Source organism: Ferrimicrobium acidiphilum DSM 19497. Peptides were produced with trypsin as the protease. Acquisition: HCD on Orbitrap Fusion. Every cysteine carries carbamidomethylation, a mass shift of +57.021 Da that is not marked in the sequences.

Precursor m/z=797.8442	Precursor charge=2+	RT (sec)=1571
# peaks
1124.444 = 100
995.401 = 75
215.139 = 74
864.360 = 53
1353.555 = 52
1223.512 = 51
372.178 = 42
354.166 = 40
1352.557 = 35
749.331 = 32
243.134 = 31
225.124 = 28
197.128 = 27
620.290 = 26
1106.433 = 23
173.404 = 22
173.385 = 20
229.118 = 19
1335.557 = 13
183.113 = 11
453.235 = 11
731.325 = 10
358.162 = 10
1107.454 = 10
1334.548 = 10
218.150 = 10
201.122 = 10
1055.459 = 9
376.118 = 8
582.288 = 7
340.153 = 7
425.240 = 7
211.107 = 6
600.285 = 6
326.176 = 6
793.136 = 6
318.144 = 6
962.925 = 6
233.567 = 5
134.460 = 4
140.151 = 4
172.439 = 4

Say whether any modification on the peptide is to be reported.
Yes, this peptide has deamidation on Q12.

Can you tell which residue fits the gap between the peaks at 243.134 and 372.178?
Here the gap is 129.044, a match for glutamate (E) with its residue mass of 129.043.

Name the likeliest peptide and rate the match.
EIEVEMDEGTDQ[Deamidated]AK (prob. 90%)

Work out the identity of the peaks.
- 218.15: y2+
- 620.29: y6+
- 749.33: y7+
- 864.36: y8+
- 995.40: y9+
- 1124.44: y10+
- 1223.51: y11+
- 1352.56: y12+
- 243.13: b2+
- 372.18: b3+
- 600.29: b5+
- 731.33: b6+
- 201.12: y2-NH3+
- 1106.43: y10-H2O+
- 1334.55: y12-H2O+
- 225.12: b2-H2O+
- 354.17: b3-H2O+
- 453.24: b4-H2O+
- 215.14: a2+
- 211.11: EV-H2O internal
- 229.12: EV internal
- 340.15: EVE-H2O internal
- 358.16: EVE internal
- 376.12: EMD internal
- 1335.56: y12-H2O+ iso1
- 1353.56: y12+ iso1

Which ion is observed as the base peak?
Assignment for m/z 1124.444: y10+, i.e. the last 10 residues (EMDEGTDQAK), charge 1+.